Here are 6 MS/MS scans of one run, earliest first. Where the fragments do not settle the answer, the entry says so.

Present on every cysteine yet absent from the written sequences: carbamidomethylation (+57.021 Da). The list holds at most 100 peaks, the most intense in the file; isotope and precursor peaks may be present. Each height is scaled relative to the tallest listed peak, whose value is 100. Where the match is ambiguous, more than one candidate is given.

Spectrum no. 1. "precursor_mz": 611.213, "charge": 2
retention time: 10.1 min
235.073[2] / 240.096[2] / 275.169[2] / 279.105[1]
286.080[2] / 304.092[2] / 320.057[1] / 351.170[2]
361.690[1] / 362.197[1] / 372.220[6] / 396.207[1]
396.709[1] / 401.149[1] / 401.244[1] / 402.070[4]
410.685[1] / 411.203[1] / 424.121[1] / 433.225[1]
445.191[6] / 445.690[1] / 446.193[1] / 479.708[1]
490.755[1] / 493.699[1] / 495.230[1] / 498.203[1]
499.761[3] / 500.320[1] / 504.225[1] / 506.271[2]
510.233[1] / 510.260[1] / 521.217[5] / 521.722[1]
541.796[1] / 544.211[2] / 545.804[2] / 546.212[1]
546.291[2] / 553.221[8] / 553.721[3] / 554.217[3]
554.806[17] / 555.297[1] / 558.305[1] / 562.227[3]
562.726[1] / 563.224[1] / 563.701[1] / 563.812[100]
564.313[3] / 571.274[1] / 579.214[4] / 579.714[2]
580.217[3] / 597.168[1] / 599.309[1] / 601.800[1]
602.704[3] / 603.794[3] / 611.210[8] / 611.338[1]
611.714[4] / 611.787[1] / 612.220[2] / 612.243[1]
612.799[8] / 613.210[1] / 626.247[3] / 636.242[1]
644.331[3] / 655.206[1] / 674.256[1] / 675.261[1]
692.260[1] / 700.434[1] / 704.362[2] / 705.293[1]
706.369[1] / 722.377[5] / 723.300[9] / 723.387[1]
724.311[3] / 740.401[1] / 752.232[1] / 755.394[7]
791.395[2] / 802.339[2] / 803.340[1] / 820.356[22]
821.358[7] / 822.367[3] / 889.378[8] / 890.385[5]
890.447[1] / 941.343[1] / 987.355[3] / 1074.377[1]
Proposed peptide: M(+15.99)SS(+79.97)PPSS(+79.97)PQK
Certainty: 80%
Other possibilities: M(+15.99)SS(+79.97)PPS(+79.97)SPQK, 20%
Localization is not certain.
Observed mass: 1220.411 Da
Interpreted peaks (top candidate): b2 235.073 | y2 275.169 | b3-H3PO4 304.092 | y7-H3PO4^2 361.690 | y3 372.220 | b4-H3PO4 401.149 | b3 402.070 | y7^2 410.685 | y8-H3PO4^2 445.191 | y8-H3PO4^2 isotope 445.690 | y8-H3PO4^2 2nd isotope 446.193 | b5-H3PO4 498.203 | y4-H2O 521.217 | precursor-H3PO4^2 562.227 | precursor-H3PO4^2 isotope 562.726 | precursor-H3PO4^2 2nd isotope 563.224 | precursor-CH4SO^2 579.214 | precursor-CH4SO^2 isotope 579.714 | precursor-NH3^2 602.704 | precursor^2 611.210 | precursor^2 isotope 611.714 | precursor^2 2nd isotope 612.220 | y5 626.247 | y6-H2O 705.293 | y7-H3PO4 722.377 | y6 723.300 | b7-H3PO4 752.232 | y7-H2O 802.339 | y7-H2O isotope 803.340 | y7 820.356 | y7 isotope 821.358 | y7 2nd isotope 822.367 | y8-H3PO4 889.378 | y8-H3PO4 isotope 890.385 | y8 987.355 | y9 1074.377

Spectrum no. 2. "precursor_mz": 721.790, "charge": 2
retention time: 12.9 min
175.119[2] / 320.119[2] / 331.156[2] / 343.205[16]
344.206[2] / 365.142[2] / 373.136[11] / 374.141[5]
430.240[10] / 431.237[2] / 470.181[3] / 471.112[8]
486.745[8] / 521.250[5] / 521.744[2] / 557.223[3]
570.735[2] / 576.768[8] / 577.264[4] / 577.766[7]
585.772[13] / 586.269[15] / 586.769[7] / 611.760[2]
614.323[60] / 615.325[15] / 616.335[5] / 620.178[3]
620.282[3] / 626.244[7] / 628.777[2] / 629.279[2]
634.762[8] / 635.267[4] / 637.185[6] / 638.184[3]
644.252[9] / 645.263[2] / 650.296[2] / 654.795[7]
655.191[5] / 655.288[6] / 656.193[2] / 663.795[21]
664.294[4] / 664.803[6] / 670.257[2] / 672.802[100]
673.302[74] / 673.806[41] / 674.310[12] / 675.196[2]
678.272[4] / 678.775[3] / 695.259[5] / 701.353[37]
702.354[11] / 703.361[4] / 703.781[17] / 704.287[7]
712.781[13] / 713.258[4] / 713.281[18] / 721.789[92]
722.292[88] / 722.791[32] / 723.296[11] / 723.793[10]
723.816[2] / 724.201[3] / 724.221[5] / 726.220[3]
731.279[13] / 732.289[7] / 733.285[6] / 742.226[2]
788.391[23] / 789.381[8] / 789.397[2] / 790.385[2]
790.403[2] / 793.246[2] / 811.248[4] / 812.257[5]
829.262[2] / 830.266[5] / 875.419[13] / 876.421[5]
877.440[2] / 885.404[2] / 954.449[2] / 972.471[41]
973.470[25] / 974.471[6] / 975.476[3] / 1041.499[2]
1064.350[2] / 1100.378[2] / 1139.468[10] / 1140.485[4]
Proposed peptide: SSES(+79.97)PSSSPSSPAR
Certainty: 99%
Other possibilities: n/a
Modifications: phosphorylation on S4
Molecular formula: C53H88N17O28P
Observed mass: 1441.565 Da
Interpreted peaks: y1 175.119 | y3 343.205 | y3 isotope 344.206 | b4-H3PO4 373.136 | b4-H3PO4 isotope 374.141 | y4 430.240 | b5-H3PO4 470.181 | b4 471.112 | y10^2 486.745 | y11-H3PO4^2 521.250 | b6-H3PO4 557.223 | y12-H3PO4^2 585.772 | y12-H3PO4^2 isotope 586.269 | y12-H3PO4^2 2nd isotope 586.769 | y6 614.323 | y6 isotope 615.325 | y12-NH3^2 626.244 | y12^2 634.762 | y12^2 isotope 635.267 | b6-H2O 637.185 | b6-H2O isotope 638.184 | b7-H3PO4 644.252 | b6 655.191 | b6 isotope 656.193 | precursor-H3PO4^2 672.802 | precursor-H3PO4^2 isotope 673.302 | precursor-H3PO4^2 2nd isotope 673.806 | precursor-H3PO4^2 3rd isotope 674.310 | y13^2 678.272 | y13^2 isotope 678.775 | y7 701.353 | y7 isotope 702.354 | y7 2nd isotope 703.361 | precursor-H2O^2 712.781 | precursor-NH3^2 713.281 | precursor^2 721.789 | precursor^2 isotope 722.292 | precursor^2 2nd isotope 722.791 | precursor^2 3rd isotope 723.296 | b7-H2O 724.221 | b8-H3PO4 731.279 | b7 742.226 | y8 788.391 | y8 isotope 789.397 | b8-H2O 811.248 | b8 829.262 | y9 875.419 | y9 isotope 876.421 | y10-H2O 954.449 | y10 972.471 | y10 isotope 973.470 | y10 2nd isotope 974.471 | y10 3rd isotope 975.476 | y11-H3PO4 1041.499 | b11 1100.378 | y11 1139.468

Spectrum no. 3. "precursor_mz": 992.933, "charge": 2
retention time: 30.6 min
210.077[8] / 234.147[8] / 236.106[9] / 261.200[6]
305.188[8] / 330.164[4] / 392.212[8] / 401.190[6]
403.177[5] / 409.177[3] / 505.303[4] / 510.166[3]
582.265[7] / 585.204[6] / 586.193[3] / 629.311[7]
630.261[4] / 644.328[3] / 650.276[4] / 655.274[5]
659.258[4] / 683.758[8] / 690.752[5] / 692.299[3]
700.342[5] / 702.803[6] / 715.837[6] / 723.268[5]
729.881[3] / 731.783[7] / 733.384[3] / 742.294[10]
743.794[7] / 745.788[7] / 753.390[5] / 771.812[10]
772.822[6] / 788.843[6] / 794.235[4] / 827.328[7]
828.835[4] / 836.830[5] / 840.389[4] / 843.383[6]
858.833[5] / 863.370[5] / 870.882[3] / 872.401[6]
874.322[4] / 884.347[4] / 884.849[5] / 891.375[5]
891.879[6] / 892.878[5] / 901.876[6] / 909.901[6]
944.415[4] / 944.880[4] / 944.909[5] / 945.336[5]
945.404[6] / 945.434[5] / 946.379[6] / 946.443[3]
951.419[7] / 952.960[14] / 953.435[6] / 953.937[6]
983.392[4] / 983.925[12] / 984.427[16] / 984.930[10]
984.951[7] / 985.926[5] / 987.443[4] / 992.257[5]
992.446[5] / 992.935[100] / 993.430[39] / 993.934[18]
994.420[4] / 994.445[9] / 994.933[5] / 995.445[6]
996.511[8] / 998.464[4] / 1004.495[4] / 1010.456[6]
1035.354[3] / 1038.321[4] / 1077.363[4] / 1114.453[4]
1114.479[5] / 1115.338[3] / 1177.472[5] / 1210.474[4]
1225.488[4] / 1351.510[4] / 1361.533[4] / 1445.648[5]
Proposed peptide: SLLEGQEDHY(+79.97)NNLSASK
Certainty: 55%
Other possibilities: S(+79.97)LLEGQEDHYNNLSASK, 40%
Localization is not certain.
Observed mass: 1983.851 Da
Interpreted peaks (top candidate): y2 234.147 | y3 305.188 | y4 392.212 | y5 505.303 | b11^2 683.758 | b12-H2O^2 731.783 | y7 733.384 | y13^2 771.812 | y14-H2O^2 827.328 | b8 872.401 | precursor-H2O^2 983.925 | precursor-NH3^2 984.427 | precursor-NH3^2 isotope 984.930 | precursor^2 992.935 | precursor^2 isotope 993.430 | precursor^2 2nd isotope 993.934 | y10-H2O 1210.474

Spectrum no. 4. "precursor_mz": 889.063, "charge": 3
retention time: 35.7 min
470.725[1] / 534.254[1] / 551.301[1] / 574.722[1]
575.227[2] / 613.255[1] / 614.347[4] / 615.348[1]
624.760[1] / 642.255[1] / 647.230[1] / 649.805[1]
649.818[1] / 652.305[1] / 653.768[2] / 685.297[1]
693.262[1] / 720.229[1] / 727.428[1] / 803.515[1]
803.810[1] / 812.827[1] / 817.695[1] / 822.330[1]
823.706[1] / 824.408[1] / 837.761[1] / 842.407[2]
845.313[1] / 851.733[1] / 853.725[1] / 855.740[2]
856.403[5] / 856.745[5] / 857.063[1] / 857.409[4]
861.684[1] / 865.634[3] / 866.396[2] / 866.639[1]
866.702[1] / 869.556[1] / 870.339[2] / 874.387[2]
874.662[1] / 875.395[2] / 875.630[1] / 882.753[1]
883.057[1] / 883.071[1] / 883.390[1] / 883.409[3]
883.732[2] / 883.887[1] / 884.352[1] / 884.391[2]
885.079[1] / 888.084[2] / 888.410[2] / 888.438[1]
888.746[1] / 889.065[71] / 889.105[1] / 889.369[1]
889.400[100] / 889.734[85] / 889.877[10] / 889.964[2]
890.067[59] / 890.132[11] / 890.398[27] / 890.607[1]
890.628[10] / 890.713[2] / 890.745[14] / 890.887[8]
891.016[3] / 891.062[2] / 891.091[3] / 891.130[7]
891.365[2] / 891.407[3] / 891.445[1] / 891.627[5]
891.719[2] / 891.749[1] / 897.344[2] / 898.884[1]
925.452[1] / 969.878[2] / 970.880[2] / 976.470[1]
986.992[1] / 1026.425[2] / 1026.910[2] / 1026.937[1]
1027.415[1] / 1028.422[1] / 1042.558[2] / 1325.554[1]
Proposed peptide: T(+79.97)PEEMKHSQSM(+15.99)IEDAQLPLEQK
Certainty: 60%
Other possibilities: something else, 40%
Observed mass: 2664.167 Da
Interpreted peaks: b9^2 574.722 | y5 614.347 | y5 isotope 615.348 | y6 727.428 | b13-H2O^2 803.810 | b13^2 812.827 | precursor-H3PO4^3 856.403 | precursor-H3PO4^3 isotope 856.745 | b14^2 870.339 | precursor-H2O^3 883.071 | precursor-H2O^3 isotope 883.409 | precursor^3 889.065 | precursor^3 isotope 889.400 | precursor^3 2nd isotope 889.734 | precursor^3 3rd isotope 890.067 | b15-NH3^2 897.344 | b16^2 969.878 | b17^2 1026.425

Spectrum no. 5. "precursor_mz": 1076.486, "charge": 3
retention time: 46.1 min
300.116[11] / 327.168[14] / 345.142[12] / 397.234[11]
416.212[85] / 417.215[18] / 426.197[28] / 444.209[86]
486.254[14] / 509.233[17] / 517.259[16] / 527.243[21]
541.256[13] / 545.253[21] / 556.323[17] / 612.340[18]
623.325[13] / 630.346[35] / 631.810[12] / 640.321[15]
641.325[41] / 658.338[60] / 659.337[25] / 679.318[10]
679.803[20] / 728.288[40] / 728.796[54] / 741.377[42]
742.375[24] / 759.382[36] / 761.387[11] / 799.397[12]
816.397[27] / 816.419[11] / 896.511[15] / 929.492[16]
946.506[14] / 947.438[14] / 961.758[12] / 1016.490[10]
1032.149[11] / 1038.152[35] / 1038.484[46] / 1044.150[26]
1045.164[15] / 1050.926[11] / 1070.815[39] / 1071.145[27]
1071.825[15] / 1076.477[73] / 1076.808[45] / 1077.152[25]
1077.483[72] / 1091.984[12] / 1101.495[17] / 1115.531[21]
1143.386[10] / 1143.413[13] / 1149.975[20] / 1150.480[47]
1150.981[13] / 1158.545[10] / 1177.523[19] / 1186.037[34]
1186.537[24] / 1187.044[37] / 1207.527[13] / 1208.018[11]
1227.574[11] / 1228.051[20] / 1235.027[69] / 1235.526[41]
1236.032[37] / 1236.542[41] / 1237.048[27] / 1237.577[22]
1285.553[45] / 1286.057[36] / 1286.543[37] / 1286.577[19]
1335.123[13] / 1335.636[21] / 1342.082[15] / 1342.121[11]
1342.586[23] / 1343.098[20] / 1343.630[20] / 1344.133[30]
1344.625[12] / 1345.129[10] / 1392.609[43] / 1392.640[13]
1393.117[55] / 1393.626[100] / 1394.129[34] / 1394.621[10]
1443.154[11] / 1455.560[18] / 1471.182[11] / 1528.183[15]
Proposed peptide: ATDGVTLTGINQTGDQSLPSKPS(+79.97)S(+79.97)VSSYEK
Certainty: 15%
Other possibilities: ATDGVTLTGINQTGDQSLPSKPSS(+79.97)VS(+79.97)SYEK, 15%; ATDGVTLTGINQTGDQSLPSKPSS(+79.97)VSS(+79.97)YEK, 15%; ATDGVTLTGINQTGDQSLPSKPS(+79.97)SVS(+79.97)SYEK, 10%; something else, 45%
Localization is not certain.
Observed mass: 3226.436 Da
Interpreted peaks (top candidate): b4 345.142 | a5 416.212 | a5 isotope 417.215 | b5-H2O 426.197 | b5 444.209 | y4-NH3 509.233 | a6 517.259 | b6-H2O 527.243 | b6 545.253 | a7 630.346 | b7-H2O 640.321 | b7 658.338 | b7 isotope 659.337 | y12-H3PO4^2 679.318 | y12^2 728.288 | y12^2 isotope 728.796 | b8-H2O 741.377 | b8-H2O isotope 742.375 | b8 759.382 | b9 816.419 | b10 929.492 | precursor-NH3^3 1070.815 | precursor-NH3^3 isotope 1071.145 | precursor^3 1076.477 | precursor^3 isotope 1076.808 | precursor^3 2nd isotope 1077.152 | precursor^3 3rd isotope 1077.483 | y9 1143.413 | y20^2 1149.975 | y20^2 isotope 1150.480 | y20^2 2nd isotope 1150.981 | y22-H3PO4^2 1186.037 | y22-H3PO4^2 isotope 1186.537 | y22-H3PO4^2 2nd isotope 1187.044 | y22^2 1235.027 | y22^2 isotope 1235.526 | y22^2 2nd isotope 1236.032 | y22^2 3rd isotope 1236.542 | y23^2 1285.553 | y23^2 isotope 1286.057 | y24^2 1342.082 | y24^2 isotope 1342.586 | y24^2 2nd isotope 1343.098 | y25-H3PO4^2 1343.630 | y25-H3PO4^2 isotope 1344.133 | y25-H3PO4^2 2nd isotope 1344.625 | y25-H3PO4^2 3rd isotope 1345.129 | y25^2 1392.609 | y25^2 isotope 1393.117 | y25^2 2nd isotope 1393.626 | y25^2 3rd isotope 1394.129 | y12 1455.560 | y28^2 1528.183

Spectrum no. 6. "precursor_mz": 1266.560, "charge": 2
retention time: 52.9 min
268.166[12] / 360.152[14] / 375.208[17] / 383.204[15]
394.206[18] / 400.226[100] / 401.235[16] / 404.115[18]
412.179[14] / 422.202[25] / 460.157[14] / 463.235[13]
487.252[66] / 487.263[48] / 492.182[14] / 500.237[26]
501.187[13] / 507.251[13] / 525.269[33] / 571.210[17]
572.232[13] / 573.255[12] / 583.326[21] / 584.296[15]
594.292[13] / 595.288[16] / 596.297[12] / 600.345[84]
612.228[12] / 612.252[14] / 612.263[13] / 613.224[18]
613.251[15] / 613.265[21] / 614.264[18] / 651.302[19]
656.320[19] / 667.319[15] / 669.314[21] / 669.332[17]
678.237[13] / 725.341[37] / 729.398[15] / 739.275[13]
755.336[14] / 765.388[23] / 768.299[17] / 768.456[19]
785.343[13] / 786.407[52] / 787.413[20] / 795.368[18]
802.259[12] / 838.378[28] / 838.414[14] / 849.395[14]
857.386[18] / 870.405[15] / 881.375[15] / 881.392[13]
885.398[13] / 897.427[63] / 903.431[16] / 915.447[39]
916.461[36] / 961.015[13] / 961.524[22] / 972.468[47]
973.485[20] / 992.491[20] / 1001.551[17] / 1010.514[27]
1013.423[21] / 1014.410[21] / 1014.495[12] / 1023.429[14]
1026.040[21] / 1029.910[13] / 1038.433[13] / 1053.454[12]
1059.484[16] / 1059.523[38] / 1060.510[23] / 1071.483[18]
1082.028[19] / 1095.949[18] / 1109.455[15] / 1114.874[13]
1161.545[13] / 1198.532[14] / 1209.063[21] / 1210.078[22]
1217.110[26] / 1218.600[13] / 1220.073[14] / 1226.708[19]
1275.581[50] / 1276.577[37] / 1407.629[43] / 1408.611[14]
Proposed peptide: ATLS(+79.97)STSGLDLMSESGEGEISPQR
Certainty: 30%
Other possibilities: ATLSS(+79.97)TSGLDLMSESGEGEISPQR, 20%; ATLSSTS(+79.97)GLDLMSESGEGEISPQR, 20%; ATLSST(+79.97)SGLDLMSESGEGEISPQR, 10%; something else, 20%
Localization is not certain.
Observed mass: 2531.105 Da
Interpreted peaks (top candidate): b3-H2O 268.166 | y3-NH3 383.204 | y3 400.226 | y4 487.263 | y5-NH3 583.326 | y5 600.345 | y6 729.398 | y7 786.407 | y7 isotope 787.413 | y8-H2O 897.427 | y8 915.447 | y9 972.468 | b10 1013.423 | y10 1059.523 | y12 1275.581 | y12 isotope 1276.577

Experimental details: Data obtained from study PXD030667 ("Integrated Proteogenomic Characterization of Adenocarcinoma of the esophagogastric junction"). Sample species: Homo sapiens. Protease used: trypsin. Recorded on autoflex.